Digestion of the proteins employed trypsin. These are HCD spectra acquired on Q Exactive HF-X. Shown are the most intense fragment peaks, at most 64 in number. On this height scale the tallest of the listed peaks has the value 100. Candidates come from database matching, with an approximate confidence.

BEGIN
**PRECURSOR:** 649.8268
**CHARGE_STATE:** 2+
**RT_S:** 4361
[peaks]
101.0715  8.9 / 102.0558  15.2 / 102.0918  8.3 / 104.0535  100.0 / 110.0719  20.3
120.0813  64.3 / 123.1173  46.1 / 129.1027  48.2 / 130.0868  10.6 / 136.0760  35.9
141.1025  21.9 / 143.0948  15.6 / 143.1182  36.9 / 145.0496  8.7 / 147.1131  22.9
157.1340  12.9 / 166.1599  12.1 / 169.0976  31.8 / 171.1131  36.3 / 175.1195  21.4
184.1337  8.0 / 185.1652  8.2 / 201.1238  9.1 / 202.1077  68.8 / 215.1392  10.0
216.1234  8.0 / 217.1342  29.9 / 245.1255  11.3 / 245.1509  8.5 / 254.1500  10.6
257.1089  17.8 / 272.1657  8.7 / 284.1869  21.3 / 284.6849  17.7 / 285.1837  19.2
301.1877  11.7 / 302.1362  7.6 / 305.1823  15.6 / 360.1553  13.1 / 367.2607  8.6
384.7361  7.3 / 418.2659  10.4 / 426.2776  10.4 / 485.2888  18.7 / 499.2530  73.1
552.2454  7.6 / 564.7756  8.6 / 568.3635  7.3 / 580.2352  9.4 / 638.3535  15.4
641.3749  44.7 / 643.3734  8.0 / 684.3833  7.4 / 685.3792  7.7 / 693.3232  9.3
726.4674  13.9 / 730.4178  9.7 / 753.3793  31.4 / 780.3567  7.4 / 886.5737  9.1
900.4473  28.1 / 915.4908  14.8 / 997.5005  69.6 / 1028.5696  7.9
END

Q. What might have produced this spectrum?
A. GLMPFN(deam)GYISAK
Assignment confidence: 99%

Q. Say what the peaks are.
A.
104.0535	imm. M
120.0813	imm. F
129.1027	y1-H2O
130.0868	y1-NH3
136.0760	imm. Y
143.1182	a2
147.1131	y1
171.1131	b2
201.1238	y2-NH3
305.1823	y3
360.1553	internal-PFN(deam)
418.2659	y4
499.2530	y9++
564.7756	y10++
638.3535	y6
693.3232	internal-PFN(deam)GYI
753.3793	y7
900.4473	y8
997.5005	y9

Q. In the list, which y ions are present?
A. y1, y3, y4, y6, y7, y8, y9 and y10.

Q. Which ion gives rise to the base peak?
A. Ion: imm. M. m/z: 104.0535. Corresponds to the immonium ion of methionine.

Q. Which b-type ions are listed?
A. b2.

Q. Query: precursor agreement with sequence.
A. The calculated m/z is 649.8261, so the error is +1.1 ppm.